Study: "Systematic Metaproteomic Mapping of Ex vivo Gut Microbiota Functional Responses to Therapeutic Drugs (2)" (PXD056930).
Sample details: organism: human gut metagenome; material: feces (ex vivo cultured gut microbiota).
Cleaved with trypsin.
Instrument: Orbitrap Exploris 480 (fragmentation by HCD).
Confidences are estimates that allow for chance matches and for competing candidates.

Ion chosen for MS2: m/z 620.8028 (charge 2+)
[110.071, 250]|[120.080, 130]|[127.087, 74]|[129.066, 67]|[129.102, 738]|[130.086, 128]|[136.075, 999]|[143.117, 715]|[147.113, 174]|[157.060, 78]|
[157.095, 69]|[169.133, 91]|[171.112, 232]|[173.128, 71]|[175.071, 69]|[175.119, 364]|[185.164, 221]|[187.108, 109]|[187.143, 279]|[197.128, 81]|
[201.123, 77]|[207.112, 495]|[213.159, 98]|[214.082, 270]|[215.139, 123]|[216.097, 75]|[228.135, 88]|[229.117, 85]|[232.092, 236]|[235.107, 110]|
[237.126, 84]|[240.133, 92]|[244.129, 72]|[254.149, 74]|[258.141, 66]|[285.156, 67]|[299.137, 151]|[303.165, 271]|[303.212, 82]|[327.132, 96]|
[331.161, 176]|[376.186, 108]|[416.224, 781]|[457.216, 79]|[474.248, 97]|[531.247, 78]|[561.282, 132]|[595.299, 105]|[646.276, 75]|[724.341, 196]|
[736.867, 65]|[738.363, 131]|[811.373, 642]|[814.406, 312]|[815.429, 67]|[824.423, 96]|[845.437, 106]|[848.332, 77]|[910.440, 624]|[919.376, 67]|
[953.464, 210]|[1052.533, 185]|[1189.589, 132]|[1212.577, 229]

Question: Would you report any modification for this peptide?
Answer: No modification to report.

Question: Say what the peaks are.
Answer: 136.075 is imm. Y, 157.060 is b_2-H2O+, 175.071 is b_2+, 175.119 is y_1+, 214.082 is b_3-H2O+, 232.092 is b_3+, 244.129 is int SGV, 303.165 is a_4+, 331.161 is b_4+, 457.216 is y_4-NH3+, 474.248 is y_4+, 561.282 is y_5+, 724.341 is y_6+, 811.373 is y_7+, 910.440 is y_8+

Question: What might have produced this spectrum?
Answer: {"SSGVVSYSPAMR": "99%"}